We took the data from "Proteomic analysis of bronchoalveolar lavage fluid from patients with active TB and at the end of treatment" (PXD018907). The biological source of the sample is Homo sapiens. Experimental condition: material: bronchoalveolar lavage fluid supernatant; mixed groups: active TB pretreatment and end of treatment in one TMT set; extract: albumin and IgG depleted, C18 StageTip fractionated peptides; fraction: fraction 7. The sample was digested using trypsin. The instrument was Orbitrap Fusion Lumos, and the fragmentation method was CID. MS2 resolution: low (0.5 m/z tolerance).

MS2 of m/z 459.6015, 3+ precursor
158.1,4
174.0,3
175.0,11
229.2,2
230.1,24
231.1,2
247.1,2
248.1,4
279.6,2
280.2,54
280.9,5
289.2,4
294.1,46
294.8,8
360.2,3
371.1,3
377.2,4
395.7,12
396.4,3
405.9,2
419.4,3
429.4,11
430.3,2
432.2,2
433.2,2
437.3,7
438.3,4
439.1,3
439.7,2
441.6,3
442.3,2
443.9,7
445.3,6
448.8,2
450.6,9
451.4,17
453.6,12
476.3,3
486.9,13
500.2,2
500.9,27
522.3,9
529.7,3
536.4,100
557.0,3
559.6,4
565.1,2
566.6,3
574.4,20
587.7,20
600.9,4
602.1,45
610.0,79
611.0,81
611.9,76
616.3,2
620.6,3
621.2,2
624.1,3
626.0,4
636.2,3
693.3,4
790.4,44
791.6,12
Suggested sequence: [+229.1629]-K[+229.1629]PGC[+57.0215]VAMR
Chance of being right: 99%
Modifications: a TMT 6/10/11-plex tag on the N-terminus, a TMT 6/10/11-plex tag on K1 and carbamidomethylation on C4 | Chemical formula: C53[13C]8H107N15[15N]2O14S2 | Theoretical neutral mass: 1375.7834 Da | Precursor error: -0.5 ppm | Matched intensity: 39% | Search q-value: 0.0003 | Source protein: Macrophage mannose receptor 1 (MRC1, P22897) | Location: 597-604
Fragment annotation:
158.1,4 n/a
174.0,3 n/a
175.0,11 y1+
229.2,2 n/a
230.1,24 n/a
231.1,2 n/a
247.1,2 n/a
248.1,4 n/a
279.6,2 n/a
280.2,54 n/a
280.9,5 n/a
289.2,4 n/a
294.1,46 b1++
294.8,8 n/a
360.2,3 n/a
371.1,3 n/a
377.2,4 y3+
395.7,12 y7++
396.4,3 n/a
405.9,2 n/a
419.4,3 n/a
429.4,11 n/a
430.3,2 n/a
432.2,2 n/a
433.2,2 n/a
437.3,7 n/a
438.3,4 n/a
439.1,3 n/a
439.7,2 n/a
441.6,3 n/a
442.3,2 n/a
443.9,7 n/a
445.3,6 n/a
448.8,2 n/a
450.6,9 n/a
451.4,17 b4++
453.6,12 n/a
476.3,3 y4+
486.9,13 n/a
500.2,2 n/a
500.9,27 b5++
522.3,9 n/a
529.7,3 n/a
536.4,100 b6++
557.0,3 n/a
559.6,4 n/a
565.1,2 n/a
566.6,3 n/a
574.4,20 n/a
587.7,20 b1+
600.9,4 n/a
602.1,45 b7++
610.0,79 n/a
611.0,81 n/a
611.9,76 n/a
616.3,2 n/a
620.6,3 n/a
621.2,2 n/a
624.1,3 n/a
626.0,4 n/a
636.2,3 n/a
693.3,4 y6+
790.4,44 y7+
791.6,12 n/a